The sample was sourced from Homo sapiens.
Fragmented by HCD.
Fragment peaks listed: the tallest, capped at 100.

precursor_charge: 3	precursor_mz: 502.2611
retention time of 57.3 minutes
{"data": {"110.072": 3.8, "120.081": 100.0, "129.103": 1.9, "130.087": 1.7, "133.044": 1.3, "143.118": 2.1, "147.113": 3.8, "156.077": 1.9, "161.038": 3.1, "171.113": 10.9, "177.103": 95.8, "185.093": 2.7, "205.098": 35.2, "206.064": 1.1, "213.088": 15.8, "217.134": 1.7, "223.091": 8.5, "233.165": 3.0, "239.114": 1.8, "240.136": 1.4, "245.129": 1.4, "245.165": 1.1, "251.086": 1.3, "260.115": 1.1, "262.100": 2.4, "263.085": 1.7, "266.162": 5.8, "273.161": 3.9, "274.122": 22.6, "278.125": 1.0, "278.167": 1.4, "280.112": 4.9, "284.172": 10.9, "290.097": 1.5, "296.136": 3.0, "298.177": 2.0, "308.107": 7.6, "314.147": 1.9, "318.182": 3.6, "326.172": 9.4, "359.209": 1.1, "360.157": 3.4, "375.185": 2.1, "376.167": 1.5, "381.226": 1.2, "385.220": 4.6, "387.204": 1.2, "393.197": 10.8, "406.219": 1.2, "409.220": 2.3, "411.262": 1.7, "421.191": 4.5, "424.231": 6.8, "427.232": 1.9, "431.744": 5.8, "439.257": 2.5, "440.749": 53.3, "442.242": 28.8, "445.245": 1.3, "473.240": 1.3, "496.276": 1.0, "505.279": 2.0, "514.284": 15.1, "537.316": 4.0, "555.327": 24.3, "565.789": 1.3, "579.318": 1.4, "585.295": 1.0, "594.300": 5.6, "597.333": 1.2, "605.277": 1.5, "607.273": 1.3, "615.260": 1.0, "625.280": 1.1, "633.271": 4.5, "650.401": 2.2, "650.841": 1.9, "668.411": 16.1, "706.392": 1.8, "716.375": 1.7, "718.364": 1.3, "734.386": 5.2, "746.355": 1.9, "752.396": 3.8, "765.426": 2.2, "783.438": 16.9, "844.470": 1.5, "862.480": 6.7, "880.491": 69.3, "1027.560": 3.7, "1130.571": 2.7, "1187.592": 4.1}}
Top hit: FLGC[+57.0215]FPDIIGTHK
Reliability: 70%
Competing matches: FGLC[+57.0215]FPDIIGTHK [25%]
The peaks leave doubt about the order of one residue pair.
What each peak is for the leading candidate:
| m/z | ion |
|---|---|
| 147.113 | y1 |
| 284.172 | y2 |
| 385.220 | y3 |
| 442.242 | y4 |
| 555.327 | y5 |
| 278.167 | y5++ |
| 668.411 | y6 |
| 783.438 | y7 |
| 880.491 | y8 |
| 440.749 | y8++ |
| 1027.560 | y9 |
| 514.284 | y9++ |
| 1187.592 | y10 |
| 594.300 | y10++ |
| 318.182 | b3 |
| 625.280 | b5 |
| 129.103 | y1-H2O |
| 130.087 | y1-NH3 |
| 266.162 | y2-H2O |
| 424.231 | y4-H2O |
| 537.316 | y5-H2O |
| 650.401 | y6-H2O |
| 765.426 | y7-H2O |
| 862.480 | y8-H2O |
| 431.744 | y8-H2O++ |
| 505.279 | y9-H2O++ |
| 585.295 | y10-H2O++ |
| 607.273 | b5-H2O |
| 233.165 | a2 |
| 143.118 | internal LG-CO |
| 171.113 | internal LG |
| 185.093 | internal PD-CO |
| 213.088 | internal PD |
| 217.134 | internal FP-CO |
| 239.114 | internal TH |
| 245.129 | internal FP |
| 278.125 | internal GTH-H2O |
| 280.112 | internal C[+57.0215]F-CO |
| 296.136 | internal GTH |
| 308.107 | internal C[+57.0215]F |
| 326.172 | internal PDI |
| 360.157 | internal FPD |
| 409.220 | internal IGTH |
| 439.257 | internal PDII |
| 473.240 | internal FPDI |
| 496.276 | internal PDIIG |
| 110.072 | imm. H |
| 120.081 | imm. F |
| 133.044 | imm. C(cam) |